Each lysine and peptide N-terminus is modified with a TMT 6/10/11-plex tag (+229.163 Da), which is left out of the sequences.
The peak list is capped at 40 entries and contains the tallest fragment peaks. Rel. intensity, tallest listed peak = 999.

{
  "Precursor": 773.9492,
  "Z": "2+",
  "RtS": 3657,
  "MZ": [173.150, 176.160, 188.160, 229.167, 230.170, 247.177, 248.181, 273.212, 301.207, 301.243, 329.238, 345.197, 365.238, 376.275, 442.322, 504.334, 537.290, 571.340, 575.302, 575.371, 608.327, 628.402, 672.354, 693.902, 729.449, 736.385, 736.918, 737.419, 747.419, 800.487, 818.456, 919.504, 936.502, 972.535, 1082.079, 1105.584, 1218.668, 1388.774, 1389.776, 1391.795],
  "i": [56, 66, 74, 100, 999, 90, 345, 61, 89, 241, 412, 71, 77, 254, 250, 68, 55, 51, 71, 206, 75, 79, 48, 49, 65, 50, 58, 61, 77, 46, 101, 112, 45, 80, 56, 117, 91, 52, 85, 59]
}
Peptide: VIWTAGDAQK
Posterior probability: 99%
Modified residues: only the fixed ones | Share of listed intensity explained: 63% | Backbone bonds with an ion: 8 of 9 | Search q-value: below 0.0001 | Observed mass: 1545.884 Da | Residues the ladder does not order: G6-D7
Annotation: 230.170: intact tag, 301.243: a1, 329.238: b1, 376.275: y1, 442.322: b2, 504.334: y2, 575.371: y3, 628.402: b3, 729.449: b4, 747.419: y5, 800.487: b5, 818.456: y6, 919.504: y7, 972.535: b7, 1105.584: y8, 1218.668: y9

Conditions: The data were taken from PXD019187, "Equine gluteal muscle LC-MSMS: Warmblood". Species: Equus caballus. The digestion used trypsin. Acquisition was done on Q Exactive HF.